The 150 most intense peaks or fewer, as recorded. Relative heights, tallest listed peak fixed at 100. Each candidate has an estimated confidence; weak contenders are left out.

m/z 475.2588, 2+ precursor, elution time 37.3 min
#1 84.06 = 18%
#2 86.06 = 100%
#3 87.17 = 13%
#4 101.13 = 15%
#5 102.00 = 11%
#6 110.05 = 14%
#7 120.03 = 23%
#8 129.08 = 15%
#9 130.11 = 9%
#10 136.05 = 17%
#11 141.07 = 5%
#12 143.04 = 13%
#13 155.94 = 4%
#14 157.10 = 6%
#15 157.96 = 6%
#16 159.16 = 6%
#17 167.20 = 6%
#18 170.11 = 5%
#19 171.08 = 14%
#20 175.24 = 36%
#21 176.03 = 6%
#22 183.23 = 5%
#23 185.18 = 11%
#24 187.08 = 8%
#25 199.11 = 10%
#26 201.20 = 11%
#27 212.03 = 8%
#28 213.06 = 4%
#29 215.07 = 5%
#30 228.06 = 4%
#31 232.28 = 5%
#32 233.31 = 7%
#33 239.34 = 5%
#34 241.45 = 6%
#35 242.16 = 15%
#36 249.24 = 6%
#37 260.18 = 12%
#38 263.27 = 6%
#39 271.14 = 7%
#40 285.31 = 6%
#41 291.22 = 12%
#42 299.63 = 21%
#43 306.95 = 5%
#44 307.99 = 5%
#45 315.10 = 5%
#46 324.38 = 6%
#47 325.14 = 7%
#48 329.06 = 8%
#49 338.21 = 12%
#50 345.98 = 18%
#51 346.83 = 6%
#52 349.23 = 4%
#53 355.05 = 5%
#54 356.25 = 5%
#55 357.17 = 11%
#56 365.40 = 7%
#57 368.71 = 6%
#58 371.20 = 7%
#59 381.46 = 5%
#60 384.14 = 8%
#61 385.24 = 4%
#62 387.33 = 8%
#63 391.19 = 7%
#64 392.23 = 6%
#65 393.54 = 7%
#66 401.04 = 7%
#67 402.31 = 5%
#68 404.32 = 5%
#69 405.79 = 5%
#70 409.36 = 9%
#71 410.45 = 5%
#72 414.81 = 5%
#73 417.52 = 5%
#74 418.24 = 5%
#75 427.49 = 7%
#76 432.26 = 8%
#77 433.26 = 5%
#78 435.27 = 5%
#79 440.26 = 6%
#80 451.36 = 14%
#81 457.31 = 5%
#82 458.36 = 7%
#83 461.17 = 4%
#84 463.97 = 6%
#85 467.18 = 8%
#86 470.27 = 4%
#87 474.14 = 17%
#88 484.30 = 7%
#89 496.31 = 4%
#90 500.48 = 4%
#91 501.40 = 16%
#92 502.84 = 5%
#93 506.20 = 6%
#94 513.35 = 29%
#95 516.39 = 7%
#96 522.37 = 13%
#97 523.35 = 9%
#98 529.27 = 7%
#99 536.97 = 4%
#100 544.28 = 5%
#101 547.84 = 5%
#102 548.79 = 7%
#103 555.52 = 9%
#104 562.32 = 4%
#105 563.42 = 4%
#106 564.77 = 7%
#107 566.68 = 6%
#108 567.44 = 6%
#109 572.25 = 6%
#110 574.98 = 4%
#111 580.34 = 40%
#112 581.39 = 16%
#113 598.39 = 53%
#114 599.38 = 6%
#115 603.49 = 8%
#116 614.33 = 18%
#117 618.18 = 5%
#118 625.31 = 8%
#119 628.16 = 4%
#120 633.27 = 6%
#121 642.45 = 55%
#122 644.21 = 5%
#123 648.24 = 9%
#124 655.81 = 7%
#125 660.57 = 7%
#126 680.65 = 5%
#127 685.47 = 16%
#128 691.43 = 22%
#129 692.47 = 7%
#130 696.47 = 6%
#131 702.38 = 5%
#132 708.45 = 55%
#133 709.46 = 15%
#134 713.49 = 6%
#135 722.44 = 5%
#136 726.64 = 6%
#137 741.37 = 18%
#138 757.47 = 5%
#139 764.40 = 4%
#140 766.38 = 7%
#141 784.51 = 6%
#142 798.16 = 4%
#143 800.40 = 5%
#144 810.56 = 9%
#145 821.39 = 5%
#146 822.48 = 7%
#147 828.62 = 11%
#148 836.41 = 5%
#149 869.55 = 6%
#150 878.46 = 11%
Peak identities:
imm(L/I): 86.06
a2: 101.13
b2: 129.08
imm(Y): 136.05
y1: 175.24
b3: 242.16
y2: 338.21
y3: 451.36
y4-18: 562.32
y4: 580.34
y4 isotope: 581.39
y5-17: 691.43
y5-17 isotope: 692.47
y5: 708.45
y5 isotope: 709.46
b7-18: 757.47
y7: 878.46
ID: AGLQELYR
Match confidence: very strong
Not ruled out: none close
Molecular formula: C42H68N12O13
Calculated mass: 948.5029 Da
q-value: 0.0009
Source protein: Sarcalumenin/eps15 family protein (TGME49_231210, A0A125YPI0)
Residues: 26-33
Protein's organism: Toxoplasma gondii

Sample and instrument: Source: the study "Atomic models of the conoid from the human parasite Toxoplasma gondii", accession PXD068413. The sample under study is from Toxoplasma gondii. Protein digestion was performed with trypsin. Instrument of acquisition: Orbitrap Eclipse. MS2 resolution: low (0.5 m/z tolerance).